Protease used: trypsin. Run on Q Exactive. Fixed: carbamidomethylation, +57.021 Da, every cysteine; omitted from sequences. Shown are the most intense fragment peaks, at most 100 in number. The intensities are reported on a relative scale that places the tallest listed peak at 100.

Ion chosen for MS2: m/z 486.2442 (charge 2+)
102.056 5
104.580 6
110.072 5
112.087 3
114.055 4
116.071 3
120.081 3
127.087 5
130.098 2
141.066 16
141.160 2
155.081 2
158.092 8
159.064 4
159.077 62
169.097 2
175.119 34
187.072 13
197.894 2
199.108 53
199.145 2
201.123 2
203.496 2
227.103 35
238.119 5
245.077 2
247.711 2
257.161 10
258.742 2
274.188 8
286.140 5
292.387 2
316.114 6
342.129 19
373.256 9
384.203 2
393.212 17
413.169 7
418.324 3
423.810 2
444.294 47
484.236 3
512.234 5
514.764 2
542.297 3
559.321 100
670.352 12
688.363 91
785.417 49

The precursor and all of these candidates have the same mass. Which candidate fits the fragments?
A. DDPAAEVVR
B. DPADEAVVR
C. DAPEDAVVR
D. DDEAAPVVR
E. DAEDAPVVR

DAPEDAVVR, candidate C. Matches among the b and y ions: 3 for A, 5 for B, 10 for C, 3 for D and 7 for E.

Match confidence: confident, 99%
Fragment ions:
mz,ion
175.119,y1
274.188,y2
373.256,y3
444.294,y4
559.321,y5
688.363,y6
785.417,y7
393.212,y7^2+
187.072,b2
413.169,b4
158.092,y1-NH3
257.161,y2-NH3
542.297,y5-NH3
670.352,y6-H2O
384.203,y7-H2O^2+
159.077,a2
169.097,internal AP
199.108,internal PE-CO
199.145,internal VV
227.103,internal PE
245.077,internal ED
286.140,internal DAV
316.114,internal EDA
342.129,internal PED
512.234,internal PEDAV
102.056,E immonium
112.087,R-NH3 immonium